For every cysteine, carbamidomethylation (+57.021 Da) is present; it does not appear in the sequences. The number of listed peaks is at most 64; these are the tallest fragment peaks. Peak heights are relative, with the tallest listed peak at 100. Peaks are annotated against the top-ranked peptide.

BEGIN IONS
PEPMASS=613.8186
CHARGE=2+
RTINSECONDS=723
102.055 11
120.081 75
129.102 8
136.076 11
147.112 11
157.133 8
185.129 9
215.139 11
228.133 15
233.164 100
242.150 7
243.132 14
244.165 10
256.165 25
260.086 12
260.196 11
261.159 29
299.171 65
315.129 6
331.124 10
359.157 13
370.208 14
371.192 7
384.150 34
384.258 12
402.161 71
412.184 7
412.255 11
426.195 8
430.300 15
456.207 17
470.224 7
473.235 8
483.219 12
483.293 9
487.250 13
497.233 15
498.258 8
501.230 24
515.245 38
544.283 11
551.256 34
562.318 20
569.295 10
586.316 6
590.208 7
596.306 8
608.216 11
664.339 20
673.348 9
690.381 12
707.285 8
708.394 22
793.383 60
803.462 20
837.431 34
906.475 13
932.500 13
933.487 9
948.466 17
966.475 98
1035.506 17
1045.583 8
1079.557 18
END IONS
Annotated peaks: imm. E at 102.055 | imm. F at 120.081 | y1-H2O at 129.102 | imm. Y at 136.076 | y1 at 147.112 | a2 at 233.164 | y2 at 260.196 | b2 at 261.159 | y4 at 430.300 | b4-H2O at 501.230 | y6-H2O at 690.381 | y6 at 708.394 | y7 at 837.431 | y8-H2O at 948.466 | y8 at 966.475 | y9 at 1079.557
Candidates, best first:
1. FLEEYDAVLK (0.99)
Mods: none | Calculated monoisotopic mass: 1225.6231 Da | Matched intensity: 39% | Bond coverage: 7 of 9 | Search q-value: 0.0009 | Residues whose order the peaks leave open: Y5-D6, A7-V8

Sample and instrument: The peptides come from proteins digested with trypsin. Tandem mass spectra were obtained on Orbitrap Fusion Lumos.